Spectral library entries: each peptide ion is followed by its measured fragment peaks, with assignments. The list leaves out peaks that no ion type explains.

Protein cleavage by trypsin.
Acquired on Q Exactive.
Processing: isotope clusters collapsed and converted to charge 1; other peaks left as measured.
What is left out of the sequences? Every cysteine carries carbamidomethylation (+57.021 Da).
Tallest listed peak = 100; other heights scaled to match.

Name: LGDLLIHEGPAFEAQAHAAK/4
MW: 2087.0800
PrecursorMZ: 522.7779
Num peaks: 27
101.071 7 immonium Q
102.055 14 immonium E
110.071 56 immonium H
120.080 100 immonium F
129.102 29 y1-H2O
130.086 20 y1-NH3
143.117 14 a2
147.113 22 y1
171.112 14 b2
201.122 13 y2-NH3
209.103 13 int. AH
218.149 7 y2
229.118 5 int. DL
251.150 10 int. IH
267.108 11 int. HE
280.139 7 int. AHA
286.138 27 b3
289.186 10 y3
399.220 9 b4
426.244 10 y4
497.279 15 y5
608.307 5 y6-NH3
625.333 6 y6
696.377 9 y7
825.420 10 y8
972.473 7 y9
1463.693 10 y14
Confidence: near certain, 99%